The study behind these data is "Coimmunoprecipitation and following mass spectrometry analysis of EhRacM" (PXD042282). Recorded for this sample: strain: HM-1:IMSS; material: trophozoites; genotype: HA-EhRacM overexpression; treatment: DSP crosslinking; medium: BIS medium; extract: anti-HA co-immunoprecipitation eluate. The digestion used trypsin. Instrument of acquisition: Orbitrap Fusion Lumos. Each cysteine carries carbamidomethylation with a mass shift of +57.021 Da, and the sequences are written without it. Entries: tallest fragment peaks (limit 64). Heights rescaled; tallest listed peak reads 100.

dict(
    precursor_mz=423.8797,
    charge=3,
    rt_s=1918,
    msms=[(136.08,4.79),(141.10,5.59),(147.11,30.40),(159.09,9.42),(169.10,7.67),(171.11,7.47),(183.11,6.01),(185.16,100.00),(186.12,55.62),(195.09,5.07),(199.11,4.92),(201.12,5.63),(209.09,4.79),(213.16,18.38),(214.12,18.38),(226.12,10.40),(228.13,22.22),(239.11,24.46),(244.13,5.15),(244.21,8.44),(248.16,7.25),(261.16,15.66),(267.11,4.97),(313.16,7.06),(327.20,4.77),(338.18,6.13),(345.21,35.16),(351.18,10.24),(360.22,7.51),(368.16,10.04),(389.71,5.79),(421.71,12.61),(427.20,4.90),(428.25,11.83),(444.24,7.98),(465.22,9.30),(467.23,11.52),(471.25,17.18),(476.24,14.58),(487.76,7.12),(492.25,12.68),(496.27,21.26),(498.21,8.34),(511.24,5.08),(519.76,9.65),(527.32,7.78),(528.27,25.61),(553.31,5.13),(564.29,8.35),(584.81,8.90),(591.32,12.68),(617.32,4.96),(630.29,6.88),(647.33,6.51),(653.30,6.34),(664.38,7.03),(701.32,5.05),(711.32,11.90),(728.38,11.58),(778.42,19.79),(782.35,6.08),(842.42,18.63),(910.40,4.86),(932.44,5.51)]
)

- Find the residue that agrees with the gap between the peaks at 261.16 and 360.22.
  The distance between the peaks is 99.06, which fits the residue mass of valine (V), 99.07.

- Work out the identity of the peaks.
  m/z 147.11: y1+ +K
m/z 261.16: y2+ +N
m/z 360.22: y3+ +V
m/z 617.32: y5+ +EQ
m/z 932.44: y7+ +EW
m/z 201.12: b2+ +VT
m/z 338.18: b3+ +H
m/z 467.23: b4+ +E
m/z 653.30: b5+ +W
m/z 782.35: b6+ +E
m/z 910.40: b7+ +Q
m/z 244.13: y2-NH3+
m/z 471.25: y4-NH3+
m/z 183.11: b2-H2O+
m/z 159.09: Imm-W

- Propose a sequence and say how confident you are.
  1. VTHEWEQVNK | very high, 99%
Probably co-isolated: VINVNHVM[Oxidation]PTK (3+), giving b2+ 213.16, y2+ 248.16, b3+ 327.20, y3+ 345.21, y4+ 492.25, y5+ 591.32, y6+ 728.38, y7+ 842.42